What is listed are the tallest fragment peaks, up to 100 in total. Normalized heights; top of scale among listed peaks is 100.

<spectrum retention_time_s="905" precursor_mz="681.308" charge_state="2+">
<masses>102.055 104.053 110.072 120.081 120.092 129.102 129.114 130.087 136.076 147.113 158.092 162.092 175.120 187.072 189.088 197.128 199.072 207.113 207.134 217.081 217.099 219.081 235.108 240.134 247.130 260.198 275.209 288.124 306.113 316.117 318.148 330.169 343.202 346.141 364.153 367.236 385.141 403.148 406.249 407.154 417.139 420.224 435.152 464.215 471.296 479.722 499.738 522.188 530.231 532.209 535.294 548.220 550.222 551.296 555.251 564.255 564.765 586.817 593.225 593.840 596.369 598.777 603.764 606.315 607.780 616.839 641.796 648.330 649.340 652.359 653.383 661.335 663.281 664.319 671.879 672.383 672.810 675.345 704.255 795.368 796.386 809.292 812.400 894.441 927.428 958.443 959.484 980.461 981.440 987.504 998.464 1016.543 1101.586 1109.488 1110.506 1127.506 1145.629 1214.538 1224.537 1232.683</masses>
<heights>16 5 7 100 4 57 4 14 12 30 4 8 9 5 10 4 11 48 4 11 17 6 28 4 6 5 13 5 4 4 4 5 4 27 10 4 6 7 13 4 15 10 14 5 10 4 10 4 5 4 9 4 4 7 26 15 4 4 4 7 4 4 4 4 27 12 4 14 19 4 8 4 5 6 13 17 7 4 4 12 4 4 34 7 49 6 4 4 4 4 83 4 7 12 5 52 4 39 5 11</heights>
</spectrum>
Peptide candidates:
1) FSEADYNEMKK 0.99
Cleavages seen: 10 of 10 | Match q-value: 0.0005 | Neutral mass: 1360.601 Da
Peak assignments: y1 +K (147.113) | y2 +K (275.209) | y3 +M (406.249) | y4 +E (535.294) | y5 +N (649.340) | y6 +Y (812.400) | y7 +D (927.428) | y7++ (464.215) | y8 +A (998.464) | y8++ (499.738) | y9 +E (1127.506) | y9++ (564.255) | y10 +S (1214.538) | y10++ (607.780) | b2 +FS (235.108) | b3 +E (364.153) | b5 +AD (550.222) | y1-H2O (129.102) | y1-NH3 (130.087) | y6-NH3 (795.368) | y8-H2O (980.461) | y8-NH3 (981.440) | y9-H2O (1109.488) | y9-H2O++ (555.251) | y10-H2O++ (598.777) | b2-H2O (217.099) | b3-H2O (346.141) | b5-H2O (532.209) | a2 (207.113) | int AD (187.072) | int SE-CO (189.088) | int SE-H2O (199.072) | int SE (217.081) | int EAD (316.117) | int SEAD (403.148) | int DYNE (522.188) | immonium E (102.055) | immonium M (104.053) | immonium F (120.081) | immonium Y (136.076)

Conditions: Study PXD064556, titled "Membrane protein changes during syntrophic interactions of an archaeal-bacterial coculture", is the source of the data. Species in the dataset: Nitratidesulfovibrio vulgaris str. Hildenborough and Methanococcus maripaludis S2. Conditions of this sample: treatment: monoculture; material: whole cells; medium: CCMA medium, anaerobic, 37 °C; time: stationary phase. enzyme=trypsin. Fragmentation: HCD; instrument: Orbitrap Exploris 480.